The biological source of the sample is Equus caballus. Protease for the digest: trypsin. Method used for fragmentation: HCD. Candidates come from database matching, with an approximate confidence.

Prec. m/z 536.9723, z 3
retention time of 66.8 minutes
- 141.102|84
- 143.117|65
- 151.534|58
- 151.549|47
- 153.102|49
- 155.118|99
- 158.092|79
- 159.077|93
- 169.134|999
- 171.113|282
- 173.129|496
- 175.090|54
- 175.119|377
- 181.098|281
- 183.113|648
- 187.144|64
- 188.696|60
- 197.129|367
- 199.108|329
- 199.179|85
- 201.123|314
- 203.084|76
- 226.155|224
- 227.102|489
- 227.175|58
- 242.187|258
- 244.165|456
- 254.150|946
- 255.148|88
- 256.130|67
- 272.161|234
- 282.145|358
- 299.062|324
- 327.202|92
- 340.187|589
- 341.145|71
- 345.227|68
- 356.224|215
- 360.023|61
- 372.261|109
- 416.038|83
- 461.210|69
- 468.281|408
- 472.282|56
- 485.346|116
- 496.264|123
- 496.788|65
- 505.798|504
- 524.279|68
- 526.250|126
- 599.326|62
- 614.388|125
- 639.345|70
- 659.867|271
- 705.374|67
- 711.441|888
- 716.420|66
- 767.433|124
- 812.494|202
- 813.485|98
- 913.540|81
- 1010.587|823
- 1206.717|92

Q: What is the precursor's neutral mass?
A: In daltons, 1607.895, from (m/z − 1.00728) × 3.

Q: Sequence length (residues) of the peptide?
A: It has 15 residues.

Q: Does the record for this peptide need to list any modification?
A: No.

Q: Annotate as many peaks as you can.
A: y2 244.165; y3 372.261; y4 485.346; y5 614.388; y6 711.441; y6++ 356.224; y7 812.494; y8 913.540; y9 1010.587; y9++ 505.798; y11 1206.717; b2 201.123; b3 272.161; b6 599.326; y2-H2O 226.155; y9-H2O++ 496.788; b2-H2O 183.113; b3-H2O 254.150; a2 173.129; internal SA 159.077; internal PV-CO 169.134; internal PT-CO 171.113; internal AM-CO 175.090; internal PT-H2O 181.098; internal PV 197.129; internal PT 199.108; internal AM 203.084; internal PE 227.102; internal LK 242.187; internal PEL 340.187; internal PELK 468.281; internal PTTPE 526.250

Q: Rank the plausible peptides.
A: LSAMPVPTTPELKPK (prob. 99%)

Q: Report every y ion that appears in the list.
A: y2, y3, y4, y5, y6, y7, y8, y9 and y11.

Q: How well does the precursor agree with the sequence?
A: The calculated m/z comes out at 536.9725, for an error of -0.4 ppm.

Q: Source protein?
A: High mobility group nucleosome binding domain 5 (A0A3Q2I1J3), residues 23 to 37; the same sequence is also encoded elsewhere (other genes: 1).